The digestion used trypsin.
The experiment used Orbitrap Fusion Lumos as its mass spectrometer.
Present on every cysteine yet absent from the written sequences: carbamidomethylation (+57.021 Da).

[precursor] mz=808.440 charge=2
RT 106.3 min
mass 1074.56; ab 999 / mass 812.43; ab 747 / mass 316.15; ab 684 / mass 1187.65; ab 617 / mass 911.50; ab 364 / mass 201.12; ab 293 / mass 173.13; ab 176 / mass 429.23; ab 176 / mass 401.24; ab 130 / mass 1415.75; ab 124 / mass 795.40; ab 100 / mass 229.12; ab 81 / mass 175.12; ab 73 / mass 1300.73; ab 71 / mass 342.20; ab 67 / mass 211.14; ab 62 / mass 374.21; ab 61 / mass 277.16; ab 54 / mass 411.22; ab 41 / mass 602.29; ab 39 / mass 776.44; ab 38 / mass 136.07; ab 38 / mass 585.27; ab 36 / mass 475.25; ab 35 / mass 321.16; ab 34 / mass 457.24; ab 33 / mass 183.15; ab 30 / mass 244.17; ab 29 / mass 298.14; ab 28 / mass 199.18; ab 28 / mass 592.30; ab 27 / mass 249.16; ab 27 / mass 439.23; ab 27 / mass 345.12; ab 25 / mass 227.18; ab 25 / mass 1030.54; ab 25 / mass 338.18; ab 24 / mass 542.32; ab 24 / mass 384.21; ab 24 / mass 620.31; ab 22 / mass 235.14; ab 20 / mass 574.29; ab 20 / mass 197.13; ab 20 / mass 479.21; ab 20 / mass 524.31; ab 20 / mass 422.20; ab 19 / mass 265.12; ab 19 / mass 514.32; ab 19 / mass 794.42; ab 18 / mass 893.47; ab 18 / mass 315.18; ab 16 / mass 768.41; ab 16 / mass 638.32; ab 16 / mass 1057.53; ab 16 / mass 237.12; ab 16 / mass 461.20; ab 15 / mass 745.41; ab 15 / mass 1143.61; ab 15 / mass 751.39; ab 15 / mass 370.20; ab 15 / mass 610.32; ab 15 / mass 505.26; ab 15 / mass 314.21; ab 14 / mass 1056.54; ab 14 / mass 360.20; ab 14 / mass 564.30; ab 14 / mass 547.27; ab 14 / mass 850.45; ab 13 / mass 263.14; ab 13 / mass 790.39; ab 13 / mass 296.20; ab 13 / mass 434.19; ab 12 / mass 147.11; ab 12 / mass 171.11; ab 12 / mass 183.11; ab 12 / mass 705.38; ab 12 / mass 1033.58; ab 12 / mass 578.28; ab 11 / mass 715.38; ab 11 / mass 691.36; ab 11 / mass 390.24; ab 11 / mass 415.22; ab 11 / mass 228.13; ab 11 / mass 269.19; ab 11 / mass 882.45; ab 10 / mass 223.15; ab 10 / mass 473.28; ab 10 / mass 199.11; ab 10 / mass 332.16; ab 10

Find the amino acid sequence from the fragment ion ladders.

Neutral precursor mass: 1614.865 Da, from m/z 808.440 at charge 2+.

The y series is read from the C-terminus and starts from water plus a proton (19.018):
y1 175.12: +156.10 = R
y2 338.18: +163.06 = Y
y3 439.23: +101.05 = T
y4 602.29: +163.06 = Y
y5 715.38: +113.09 = L/I
y6 812.43: +97.05 = P
y7 911.50: +99.07 = V
y8 1074.56: +163.06 = Y
y9 1187.65: +113.09 = L/I
y10 1300.73: +113.08 = L/I
y11 1415.75: +115.02 = D
MH+ exceeds the last y ion by 200.12, corresponding to a mass that would fit L/I + S, or T + V

From a start of one proton (1.007), the b ions read from the N-terminal end:
b2 201.12: +200.11 = a mass that would fit L/I + S, or T + V
b3 316.15: +115.03 = D
b4 429.23: +113.08 = L/I
b5 542.32: +113.09 = L/I
b6 705.38: +163.06 = Y

Together the steps give [gap 200.11]DLLYVPLYTYR, with each open stretch written as its mass. I and L are not distinguished.

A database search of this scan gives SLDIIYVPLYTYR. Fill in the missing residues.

200.11 Da is SL, whose residues add up to 200.116.
The peptide's calculated mass is 1614.866 Da.

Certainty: 0.99
Annotated peaks: y8 (1074.56); y6 (812.43); b3 (316.15); y9 (1187.65); y7 (911.50); b2 (201.12); a2 (173.13); b4 (429.23); a4 (401.24); y11 (1415.75); y6-NH3 (795.40); int LD (229.12); y1 (175.12); y10 (1300.73); int LDI (342.20); int PL (211.14); int PLY (374.21); int IY (277.16); b4-H2O (411.22); y4 (602.29); y4-NH3 (585.27); int PLYT (475.25); y2-NH3 (321.16); int PL-CO (183.15); b3-H2O (298.14); int II-CO (199.18); int IY-CO (249.16); y3 (439.23); int II (227.18); y2 (338.18); b5 (542.32); int YV-CO (235.14); int VP (197.13); b5-H2O (524.31); y3-NH3 (422.20); int YT (265.12); a5 (514.32); y6-H2O (794.42); int PLYTY (638.32); int YT-CO (237.12); int DIIY (505.26); int YV (263.14); b2-H2O (183.11); b6 (705.38); y5 (715.38); int IIY (390.24); int IYVP (473.28)